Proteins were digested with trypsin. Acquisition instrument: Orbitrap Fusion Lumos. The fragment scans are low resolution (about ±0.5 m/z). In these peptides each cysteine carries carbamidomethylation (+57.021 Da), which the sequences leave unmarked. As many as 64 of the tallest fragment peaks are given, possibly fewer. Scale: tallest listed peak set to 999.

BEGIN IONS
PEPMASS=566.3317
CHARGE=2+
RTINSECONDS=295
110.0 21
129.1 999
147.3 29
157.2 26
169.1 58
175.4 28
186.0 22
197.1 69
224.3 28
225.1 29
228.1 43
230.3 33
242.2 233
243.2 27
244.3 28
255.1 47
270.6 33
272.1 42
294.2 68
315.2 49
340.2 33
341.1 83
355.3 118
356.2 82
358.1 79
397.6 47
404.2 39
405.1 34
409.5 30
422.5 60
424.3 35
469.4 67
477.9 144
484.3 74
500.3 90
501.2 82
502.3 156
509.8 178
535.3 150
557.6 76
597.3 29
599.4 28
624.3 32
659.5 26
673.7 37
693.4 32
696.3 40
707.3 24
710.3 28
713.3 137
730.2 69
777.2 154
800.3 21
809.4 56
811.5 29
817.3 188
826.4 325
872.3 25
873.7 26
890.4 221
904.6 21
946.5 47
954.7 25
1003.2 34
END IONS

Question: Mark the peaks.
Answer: [(129.1, "y1-H2O"), (242.2, "b2"), (890.4, "y7"), (509.8, "y8^2"), (777.2, "y6"), (535.3, "y4"), (355.3, "b3"), (294.2, "y2"), (469.4, "b4"), (404.2, "y3-H2O"), (693.4, "b6-NH3"), (225.1, "b2-NH3"), (597.3, "b5"), (224.3, "b2-H2O")]

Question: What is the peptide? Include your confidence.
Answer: {"IKINQIQM[Oxidation]K": 0.99}

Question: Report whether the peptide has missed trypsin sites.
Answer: 1 skipped, after K2.

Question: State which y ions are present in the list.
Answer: y2, y4, y6, y7 and y8.